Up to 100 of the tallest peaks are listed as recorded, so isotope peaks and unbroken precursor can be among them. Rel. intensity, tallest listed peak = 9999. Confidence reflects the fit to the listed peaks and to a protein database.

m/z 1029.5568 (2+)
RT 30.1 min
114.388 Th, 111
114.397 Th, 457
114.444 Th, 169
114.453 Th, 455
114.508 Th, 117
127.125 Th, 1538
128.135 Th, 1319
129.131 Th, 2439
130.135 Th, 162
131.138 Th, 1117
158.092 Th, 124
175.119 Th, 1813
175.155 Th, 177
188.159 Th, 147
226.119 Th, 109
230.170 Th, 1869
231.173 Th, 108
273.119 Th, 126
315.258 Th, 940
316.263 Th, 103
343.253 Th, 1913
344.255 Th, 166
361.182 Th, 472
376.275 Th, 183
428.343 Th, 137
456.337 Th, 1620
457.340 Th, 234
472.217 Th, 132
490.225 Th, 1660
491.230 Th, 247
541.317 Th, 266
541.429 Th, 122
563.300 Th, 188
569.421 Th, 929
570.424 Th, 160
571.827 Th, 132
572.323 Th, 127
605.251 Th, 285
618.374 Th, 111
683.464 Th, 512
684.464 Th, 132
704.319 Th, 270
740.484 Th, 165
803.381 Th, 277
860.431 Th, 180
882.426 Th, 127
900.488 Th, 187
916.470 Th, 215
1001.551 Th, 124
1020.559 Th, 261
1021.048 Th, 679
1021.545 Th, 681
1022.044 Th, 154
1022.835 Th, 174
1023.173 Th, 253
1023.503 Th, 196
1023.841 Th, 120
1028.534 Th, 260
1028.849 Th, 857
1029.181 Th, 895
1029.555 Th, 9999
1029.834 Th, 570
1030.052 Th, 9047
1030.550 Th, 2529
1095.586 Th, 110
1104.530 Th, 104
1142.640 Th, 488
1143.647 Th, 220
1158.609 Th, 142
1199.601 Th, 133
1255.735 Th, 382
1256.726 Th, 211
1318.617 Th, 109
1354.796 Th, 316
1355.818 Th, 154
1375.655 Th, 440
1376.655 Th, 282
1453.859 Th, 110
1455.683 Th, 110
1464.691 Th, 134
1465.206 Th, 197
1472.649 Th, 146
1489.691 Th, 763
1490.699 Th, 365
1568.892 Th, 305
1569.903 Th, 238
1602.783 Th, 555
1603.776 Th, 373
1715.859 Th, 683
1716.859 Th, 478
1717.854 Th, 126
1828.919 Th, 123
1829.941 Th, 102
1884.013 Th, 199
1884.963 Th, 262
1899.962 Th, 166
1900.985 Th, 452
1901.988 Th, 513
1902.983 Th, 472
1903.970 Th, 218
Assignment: [TMT6plex]-ILLNGC[Carbamidomethyl]ELLVVDEADR
How sure: 0.99
PTMs: a TMT 6/10/11-plex tag on the N-terminus and carbamidomethylation on C6; Calculated mass: 2057.1030 Da
Assigned peaks: precursor++ (1029.555), precursor++ isotope (1030.052), precursor++ 2nd isotope (1030.550), reporter (129.131), b1+ (343.253), cleaved tag (230.170), y1+ (175.119), y4+ (490.225), b2+ (456.337), reporter (127.125), reporter (128.135), reporter (131.138), a1+ (315.258), b3+ (569.421), y13+ (1489.691), y15+ (1715.859), precursor-NH3++ isotope (1021.545), precursor-NH3++ (1021.048), y14+ (1602.783), b4+ (683.464), b8+ (1142.640), y15+ isotope (1716.859), y3+ (361.182), y12+ (1375.655), b9+ (1255.735), y14+ isotope (1603.776), y13+ isotope (1490.699), b10+ (1354.796), b12+ (1568.892), y5+ (605.251), y12+ isotope (1376.655), y7+ (803.381), y6+ (704.319), precursor-H2O++ (1020.559), y4+ isotope (491.230), b12+ isotope (1569.903), b2+ isotope (457.340), b8+ isotope (1143.647), y8+ (916.470), b1+ isotope (344.255), b5+ (740.484), reporter (130.135), b3+ isotope (570.424), precursor-NH3++ 2nd isotope (1022.044), a2+ (428.343), b4+ isotope (684.464), y4-H2O+ (472.217), y2-NH3+ (273.119), y15+ 2nd isotope (1717.854), y1-NH3+ (158.092), a3+ (541.429), b11+ (1453.859), y11+ (1318.617), cleaved tag isotope (231.173), a1+ isotope (316.263)

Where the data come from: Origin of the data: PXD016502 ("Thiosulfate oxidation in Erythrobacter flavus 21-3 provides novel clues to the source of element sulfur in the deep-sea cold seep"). Sample source (organism): Qipengyuania flava. Peptides were produced with trypsin as the protease. Which instrument and fragmentation? Q Exactive Plus and HCD.